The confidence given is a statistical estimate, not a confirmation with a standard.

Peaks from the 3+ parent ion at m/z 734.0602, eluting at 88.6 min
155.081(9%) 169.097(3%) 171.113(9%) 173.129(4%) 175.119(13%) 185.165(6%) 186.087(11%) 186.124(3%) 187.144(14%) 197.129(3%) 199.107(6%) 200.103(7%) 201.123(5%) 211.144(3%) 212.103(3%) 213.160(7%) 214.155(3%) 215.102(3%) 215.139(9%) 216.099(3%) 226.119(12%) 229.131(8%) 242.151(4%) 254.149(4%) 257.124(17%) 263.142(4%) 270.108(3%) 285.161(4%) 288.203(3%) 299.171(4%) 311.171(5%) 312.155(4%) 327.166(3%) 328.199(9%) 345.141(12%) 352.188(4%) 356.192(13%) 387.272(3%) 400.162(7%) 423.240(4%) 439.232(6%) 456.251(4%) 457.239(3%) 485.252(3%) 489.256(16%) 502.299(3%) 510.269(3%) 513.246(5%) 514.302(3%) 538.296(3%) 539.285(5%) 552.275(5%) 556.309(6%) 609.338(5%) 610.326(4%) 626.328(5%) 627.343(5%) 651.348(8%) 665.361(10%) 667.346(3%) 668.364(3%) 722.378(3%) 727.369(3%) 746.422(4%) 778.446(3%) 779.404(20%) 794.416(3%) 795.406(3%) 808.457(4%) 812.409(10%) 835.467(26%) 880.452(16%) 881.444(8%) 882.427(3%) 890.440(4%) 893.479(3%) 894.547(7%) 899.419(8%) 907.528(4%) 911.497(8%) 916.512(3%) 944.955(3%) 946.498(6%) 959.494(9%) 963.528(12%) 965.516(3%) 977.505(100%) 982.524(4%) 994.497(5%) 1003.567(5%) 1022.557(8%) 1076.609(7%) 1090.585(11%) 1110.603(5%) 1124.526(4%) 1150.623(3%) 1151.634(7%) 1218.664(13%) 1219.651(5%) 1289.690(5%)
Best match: GAGAVSLAANVAQLPTGAVETFR, 99%
Modified residues: none
Formula: C96H158N28O31
Monoisotopic mass: 2199.1648 Da
Precursor error: -2.7 ppm
Intensity explained: 54%
Protein: Uncharacterized protein (MXAN_1177, Q1DD36)
Protein positions: 102-124
Protein's organism: Myxococcus xanthus
Precursor neutral mass: 2199.159 Da
Labelled peaks: y9 at 977.505, y7 at 779.404, b4 at 257.124, y9^2 at 489.256, y8 at 880.452, y1 at 175.119, b5 at 356.192, y11 at 1218.664, y19-18^2 at 963.528, b3 at 186.087, y10 at 1090.585, a5 at 328.199, y9-18 at 959.494, int(AV) at 171.113, a4 at 229.131, b11 at 911.497, y5 at 651.348, int(AQ) at 200.103, int(PT) at 199.107, b7 at 556.309, y12 at 1289.690, y4 at 552.275, int(SL) at 201.123, b8-18 at 609.338, b8 at 627.343, b13 at 1110.603, y3 at 423.240, int(VAQ) at 299.171, int(QL) at 242.151, b12 at 982.524, int(SL-28) at 173.129, b7-18 at 538.296, y6 at 722.378, int(LP) at 211.144, b12-17 at 965.516, int(PTGA) at 327.166, int(QL-28) at 214.155, b11-18 at 893.479, b10-18 at 794.416, b10-17 at 795.406

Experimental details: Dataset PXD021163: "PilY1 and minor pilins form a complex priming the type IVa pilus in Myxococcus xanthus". Biological source: Myxococcus xanthus DK 1622. Sample conditions: strain: DK1622 derivative. Digestion was done with trypsin. MS instrument: Q Exactive.